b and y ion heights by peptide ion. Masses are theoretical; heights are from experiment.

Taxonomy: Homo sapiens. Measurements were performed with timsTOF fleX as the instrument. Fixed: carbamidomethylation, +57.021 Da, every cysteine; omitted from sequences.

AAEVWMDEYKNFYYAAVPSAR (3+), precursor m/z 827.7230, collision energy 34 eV
272.124	28	b3
371.193	48	b4
430.241	29	y4
529.309	50	y5
557.272	35	b5
600.346	86	y6
669.295	63	b11 2+
671.383	50	y7
688.312	36	b6
693.862	43	y12 2+
742.829	41	b12 2+
775.394	40	y13 2+
803.339	16	b7
824.361	100	b13 2+
834.447	79	y8
839.915	24	y14 2+
897.428	28	y15 2+
905.893	39	b14 2+
932.382	42	b8
941.411	39	b15 2+
962.949	35	y16 2+
976.930	42	b16 2+
997.510	24	y9
1055.988	44	y17 2+
1095.445	33	b9
1105.522	19	y18 2+
1118.506	23	b19 2+
1144.579	21	y10
1170.044	43	y19 2+
1205.562	30	y20 2+
1223.540	13	b10
1337.583	37	b11
1484.651	6	b12

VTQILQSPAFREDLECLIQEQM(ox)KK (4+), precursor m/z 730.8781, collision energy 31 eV
329.182	33	b3
404.205	53	y6 2+
442.266	75	b4
517.289	69	y8 2+
550.302	47	y4
555.350	24	b5
597.305	49	y9 2+
679.344	80	y5
683.409	77	b6
775.881	56	y12 2+
807.403	64	y6
840.403	60	y13 2+
864.452	100	b15 2+
867.493	9	b8
920.487	42	y7
1076.032	80	y17 2+
1119.548	52	y18 2+
1240.120	61	y20 2+

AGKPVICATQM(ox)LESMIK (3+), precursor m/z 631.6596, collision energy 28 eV
363.702	59	b7 2+
391.237	24	y3
399.221	100	b8 2+
434.219	72	y7 2+
449.744	58	b9 2+
453.282	23	b5
478.269	46	y4
498.249	57	y8 2+
513.774	72	b10 2+
548.772	73	y9 2+
566.366	19	b6
584.291	50	y10 2+
587.291	62	b11 2+
607.312	17	y5
643.833	51	b12 2+
664.306	88	y11 2+
720.396	37	y6
720.848	60	y12 2+
726.397	31	b7
751.871	34	b14 2+
770.383	17	y13 2+
797.434	59	b8
818.909	53	y14 2+
867.431	35	y7
873.933	48	b16 2+
898.482	34	b9
911.467	52	y16 2+
995.490	41	y8
1026.540	32	b10
1096.538	36	y9
1167.575	15	y10

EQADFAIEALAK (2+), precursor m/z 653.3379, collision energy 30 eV
258.108	23	b2
329.146	13	b3
402.271	7	y4
444.173	23	b4
531.314	8	y5
591.241	25	b5
644.398	48	y6
662.278	8	b6
715.435	100	y7
775.362	20	b7
862.503	58	y8
975.442	3	b9
977.530	68	y9
1048.567	44	y10
1159.563	17	b11
1176.626	18	y11

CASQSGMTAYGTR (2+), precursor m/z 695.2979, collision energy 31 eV
447.166	100	b4
496.251	64	y4
534.198	77	b5
567.289	61	y5
591.219	15	b6
668.336	70	y6
722.260	36	b7
799.377	58	y7
823.307	58	b8
856.398	56	y8
894.344	18	b9
943.430	68	y9
1057.408	33	b10
1158.521	14	y11
1229.558	50	y12

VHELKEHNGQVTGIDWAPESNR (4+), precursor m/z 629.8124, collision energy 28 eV
376.194	16	y3
505.237	31	y4
602.289	100	y5
673.326	21	y6
859.406	6	y7
1019.490	18	y18 2+

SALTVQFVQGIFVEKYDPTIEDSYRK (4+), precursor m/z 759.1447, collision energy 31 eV
272.160	62	b3
373.208	71	b4
472.277	100	b5
506.259	36	y8 2+
553.309	22	y4
554.785	73	y9 2+
600.335	16	b6
612.299	55	y10 2+
668.336	75	y5
747.404	19	b7
757.878	41	y12 2+
797.379	41	y6
822.399	55	y13 2+
846.472	32	b8
871.933	47	y14 2+
905.991	43	b16 2+
910.463	23	y7
945.468	77	y15 2+
1030.520	63	y17 2+
1094.550	99	y18 2+
1108.563	30	y9
1144.084	27	y19 2+
1217.618	52	y20 2+
1281.647	54	y21 2+

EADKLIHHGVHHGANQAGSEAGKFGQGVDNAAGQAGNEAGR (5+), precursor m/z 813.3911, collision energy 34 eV
303.178	38	y3
401.694	33	y8 2+
430.204	37	y9 2+
432.220	14	y4
501.242	36	y11 2+
546.263	11	y5
558.263	18	y12 2+
603.284	100	y6
615.777	36	y13 2+
674.322	33	y7
786.362	12	y17 2+
802.380	15	y8
808.906	29	b15 2+
859.402	27	y9
908.453	16	b17 2+
923.943	5	y19 2+
930.439	20	y10
936.964	29	b18 2+
980.480	6	b19 2+
1001.476	4	y11
1045.002	20	b20 2+
1052.494	30	y22 2+
1115.519	11	y12
1124.521	27	y24 2+
1413.649	12	y30 2+

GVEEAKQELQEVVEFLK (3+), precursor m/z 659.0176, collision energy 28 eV
407.265	60	y3
621.304	93	b11 2+
745.417	58	y12 2+
863.487	63	y7
909.978	100	y15 2+
984.500	53	b9